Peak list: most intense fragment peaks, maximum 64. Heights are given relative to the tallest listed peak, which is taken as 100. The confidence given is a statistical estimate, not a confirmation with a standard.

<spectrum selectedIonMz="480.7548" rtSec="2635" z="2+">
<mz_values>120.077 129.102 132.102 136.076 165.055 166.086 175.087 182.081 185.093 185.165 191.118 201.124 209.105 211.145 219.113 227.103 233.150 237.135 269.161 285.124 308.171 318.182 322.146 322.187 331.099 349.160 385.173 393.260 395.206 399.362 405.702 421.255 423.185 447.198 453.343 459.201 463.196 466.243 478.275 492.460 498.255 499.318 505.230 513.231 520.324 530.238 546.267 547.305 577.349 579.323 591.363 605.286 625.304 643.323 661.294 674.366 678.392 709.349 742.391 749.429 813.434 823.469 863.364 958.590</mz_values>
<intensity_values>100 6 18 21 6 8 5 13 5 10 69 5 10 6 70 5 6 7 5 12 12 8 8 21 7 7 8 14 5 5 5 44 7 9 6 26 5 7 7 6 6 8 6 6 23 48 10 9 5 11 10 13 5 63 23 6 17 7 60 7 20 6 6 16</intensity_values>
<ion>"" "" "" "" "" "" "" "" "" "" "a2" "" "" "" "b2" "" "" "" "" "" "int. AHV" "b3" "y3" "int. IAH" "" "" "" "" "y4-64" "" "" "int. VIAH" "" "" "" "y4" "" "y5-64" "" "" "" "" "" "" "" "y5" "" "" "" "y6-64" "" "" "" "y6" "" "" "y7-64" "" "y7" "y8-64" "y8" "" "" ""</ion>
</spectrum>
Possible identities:
1) FAVIAHVGM(+15.99), probability 99%
Calculated monoisotopic mass: 959.4899 Da
Precursor error: +5.4 ppm
Backbone bonds with an ion: 6 of 8
Measured neutral mass: 959.495 Da
Order not fixed by the main ion series: V7-M9

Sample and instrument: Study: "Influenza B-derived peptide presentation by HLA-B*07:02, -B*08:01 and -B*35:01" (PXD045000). Organism of origin: Homo sapiens. Sample conditions: strain: C1R.B*35:01; material: B-lymphoblastoid cells; genotype: transfected with HLA-B*35:01; treatment: uninfected; extract: HLA class I peptides immunopurified with W6/32 antibody; fraction: pool 2. The peptides under study were measured in the absence of a protease digestion step. Mass spectrometer used: Q Exactive.